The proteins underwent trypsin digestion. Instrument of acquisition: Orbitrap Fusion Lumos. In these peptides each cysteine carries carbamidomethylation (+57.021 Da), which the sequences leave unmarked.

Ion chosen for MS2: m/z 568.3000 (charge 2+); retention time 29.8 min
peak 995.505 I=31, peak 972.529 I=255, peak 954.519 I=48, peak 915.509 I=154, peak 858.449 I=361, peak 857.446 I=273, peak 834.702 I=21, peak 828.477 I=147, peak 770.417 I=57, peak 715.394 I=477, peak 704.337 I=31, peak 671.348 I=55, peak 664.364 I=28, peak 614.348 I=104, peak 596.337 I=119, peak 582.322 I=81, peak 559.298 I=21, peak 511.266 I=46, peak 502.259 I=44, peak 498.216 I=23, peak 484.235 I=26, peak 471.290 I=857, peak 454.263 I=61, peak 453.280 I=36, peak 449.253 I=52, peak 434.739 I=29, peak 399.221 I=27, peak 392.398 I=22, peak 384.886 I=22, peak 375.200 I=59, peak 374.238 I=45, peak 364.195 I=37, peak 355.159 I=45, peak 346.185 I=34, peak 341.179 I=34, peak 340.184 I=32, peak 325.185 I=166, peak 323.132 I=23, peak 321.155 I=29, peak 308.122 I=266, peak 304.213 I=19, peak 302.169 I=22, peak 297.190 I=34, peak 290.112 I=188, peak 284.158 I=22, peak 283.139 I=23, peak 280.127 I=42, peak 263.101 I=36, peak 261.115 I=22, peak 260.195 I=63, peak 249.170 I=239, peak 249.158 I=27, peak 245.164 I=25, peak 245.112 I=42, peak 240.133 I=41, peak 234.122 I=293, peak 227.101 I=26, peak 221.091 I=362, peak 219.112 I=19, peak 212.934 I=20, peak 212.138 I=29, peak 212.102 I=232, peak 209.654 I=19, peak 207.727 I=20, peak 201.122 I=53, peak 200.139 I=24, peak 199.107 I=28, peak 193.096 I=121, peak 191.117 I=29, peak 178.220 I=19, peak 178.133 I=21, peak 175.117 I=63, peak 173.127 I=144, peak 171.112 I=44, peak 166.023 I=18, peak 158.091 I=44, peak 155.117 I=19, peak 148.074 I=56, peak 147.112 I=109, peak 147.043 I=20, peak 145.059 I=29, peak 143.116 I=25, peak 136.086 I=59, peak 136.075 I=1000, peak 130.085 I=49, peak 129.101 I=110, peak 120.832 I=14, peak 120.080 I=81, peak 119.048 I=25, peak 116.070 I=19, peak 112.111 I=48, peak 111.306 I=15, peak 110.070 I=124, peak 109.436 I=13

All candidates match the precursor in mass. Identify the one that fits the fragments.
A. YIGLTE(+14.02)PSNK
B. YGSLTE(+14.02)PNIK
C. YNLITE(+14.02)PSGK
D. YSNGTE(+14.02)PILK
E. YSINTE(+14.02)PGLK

B = YGSLTE(+14.02)PNIK.

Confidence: probable
Identified fragments:
129.10: y1-H2O
130.09: y1-NH3
136.08: imm. Y
145.06: int. GS
147.11: y1
173.13: int. SL-CO
193.10: a2
201.12: int. SL
212.10: int. PN
221.09: b2
227.10: int. TE(+14.02)-H2O
245.11: int. TE(+14.02)
260.20: y2
280.13: a3
284.16: int. SLT-H2O
290.11: b3-H2O
302.17: int. SLT
308.12: b3
325.19: int. PNI
355.16: int. E(+14.02)PN
374.24: y3
449.25: y8-H2O++
453.28: y4-H2O
454.26: y4-NH3
471.29: y4
559.30: parent-H2O++
596.34: y5-H2O
614.35: y5
715.39: y6
828.48: y7
915.51: y8
954.52: y9-H2O
972.53: y9